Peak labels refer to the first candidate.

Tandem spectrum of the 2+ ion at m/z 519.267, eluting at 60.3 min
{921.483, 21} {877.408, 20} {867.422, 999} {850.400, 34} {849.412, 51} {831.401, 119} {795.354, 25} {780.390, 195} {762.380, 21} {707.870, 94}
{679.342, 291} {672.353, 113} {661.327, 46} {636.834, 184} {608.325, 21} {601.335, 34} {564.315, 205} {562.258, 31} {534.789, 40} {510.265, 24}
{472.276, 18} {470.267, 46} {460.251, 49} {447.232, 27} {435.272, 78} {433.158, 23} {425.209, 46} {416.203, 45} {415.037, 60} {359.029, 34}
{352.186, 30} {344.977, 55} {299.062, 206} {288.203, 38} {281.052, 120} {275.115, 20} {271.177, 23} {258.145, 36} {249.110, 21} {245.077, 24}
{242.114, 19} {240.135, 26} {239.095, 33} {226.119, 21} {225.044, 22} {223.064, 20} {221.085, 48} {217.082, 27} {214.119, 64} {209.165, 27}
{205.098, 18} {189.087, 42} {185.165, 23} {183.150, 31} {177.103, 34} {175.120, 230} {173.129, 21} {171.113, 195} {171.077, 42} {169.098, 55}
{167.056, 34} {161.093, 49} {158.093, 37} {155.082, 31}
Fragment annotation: 867.422 = y7; 679.342 = y5; 175.120 = y1; 564.315 = y4; 780.390 = y6; 171.113 = b2; 435.272 = y3; 849.412 = y7-H2O; 161.093 = int. ST-CO; 661.327 = y5-H2O; 425.209 = y7-H2O²⁺; 171.077 = int. ST-H2O; 189.087 = int. ST; 288.203 = y2; 158.093 = y1-NH3; 258.145 = b3; 850.400 = y7-NH3; 217.082 = int. TD; 240.135 = b3-H2O; 510.265 = precursor-H2O²⁺; 245.077 = int. DE; 433.158 = int. STDE; 271.177 = y2-NH3; 762.380 = y6-H2O
Hits:
#1 GISTDEFLR	0.99
Modified residues: none | Formula: C45H72N12O16 | Calculated mass: 1036.5189 Da | Share of listed intensity explained: 59% | From protein: LysM domain-containing protein (CHLRE_09g393765v5, A8J094) | Residues: 115-123 | Neutral mass: 1036.519 Da | Order not fixed by the main ion series: G1-I2

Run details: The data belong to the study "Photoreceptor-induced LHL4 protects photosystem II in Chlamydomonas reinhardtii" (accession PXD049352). The biological material was derived from Chlamydomonas reinhardtii. The digesting enzyme was trypsin. MS/MS acquired on Orbitrap Exploris 480.